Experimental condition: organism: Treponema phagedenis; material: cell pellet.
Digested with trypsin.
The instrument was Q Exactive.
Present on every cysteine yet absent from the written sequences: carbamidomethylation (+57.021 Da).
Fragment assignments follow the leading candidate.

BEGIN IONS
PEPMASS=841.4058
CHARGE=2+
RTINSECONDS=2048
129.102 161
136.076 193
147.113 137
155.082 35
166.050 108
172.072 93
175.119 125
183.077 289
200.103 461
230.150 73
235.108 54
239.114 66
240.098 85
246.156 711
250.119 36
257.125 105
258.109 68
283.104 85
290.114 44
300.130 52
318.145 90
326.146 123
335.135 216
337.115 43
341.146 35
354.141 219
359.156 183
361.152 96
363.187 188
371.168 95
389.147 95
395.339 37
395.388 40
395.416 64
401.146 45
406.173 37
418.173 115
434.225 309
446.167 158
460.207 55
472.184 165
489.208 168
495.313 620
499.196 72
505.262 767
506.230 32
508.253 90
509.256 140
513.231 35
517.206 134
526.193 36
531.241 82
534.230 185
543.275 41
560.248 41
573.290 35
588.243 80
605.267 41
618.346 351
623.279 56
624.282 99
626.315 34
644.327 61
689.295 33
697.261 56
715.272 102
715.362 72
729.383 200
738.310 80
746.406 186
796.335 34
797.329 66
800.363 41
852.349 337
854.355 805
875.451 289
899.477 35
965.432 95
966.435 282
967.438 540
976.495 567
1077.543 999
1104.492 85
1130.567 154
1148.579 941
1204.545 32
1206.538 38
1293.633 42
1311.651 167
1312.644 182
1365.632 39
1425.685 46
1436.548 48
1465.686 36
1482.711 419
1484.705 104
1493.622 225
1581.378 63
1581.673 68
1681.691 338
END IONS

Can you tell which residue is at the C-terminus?
Lysine (K).

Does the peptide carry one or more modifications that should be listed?
Nope.

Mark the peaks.
1077.543 y10; 1148.579 y11; 505.262 y5; 976.495 y9; 200.103 b2; 1482.711 y14; 618.346 y6; 434.225 y4; 875.451 y8; 183.077 b2-NH3; 354.141 b4-NH3; 335.135 int GNY; 729.383 y7-NH3; 136.076 Y immonium; 363.187 y3; 746.406 y7; 534.230 b5; 359.156 int TEQ; 1312.644 y12 M+1; 1311.651 y12; 129.102 y1-H2O; 1130.567 y11-H2O; 147.113 y1; 517.206 b5-NH3; 257.125 b3; 371.168 b4; 172.072 int GN; 240.098 b3-NH3; 588.243 b6-NH3; 230.150 y2-H2O; 258.109 int EQ; 239.114 b3-H2O; 460.207 int TTEQ; 235.108 int YA; 300.130 int QGN; 1425.685 y13; 1293.633 y12-H2O; 605.267 b6; 406.173 int GNYA; 1465.686 y14-NH3; 341.146 int TEQ-H2O; 689.295 b7-NH3

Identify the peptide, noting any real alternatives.
AQGNYATTEQIAADTK
How sure: near certain
Other possibilities: -

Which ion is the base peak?
You are looking at y10 at m/z 1077.543, which corresponds to the last 10 residues (TTEQIAADTK), charge 1+.

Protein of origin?
F420-0--gamma-glutamyl ligase (FUT82_04200, A0A0B7GWU1, Treponema phagedenis), residues 58 to 73.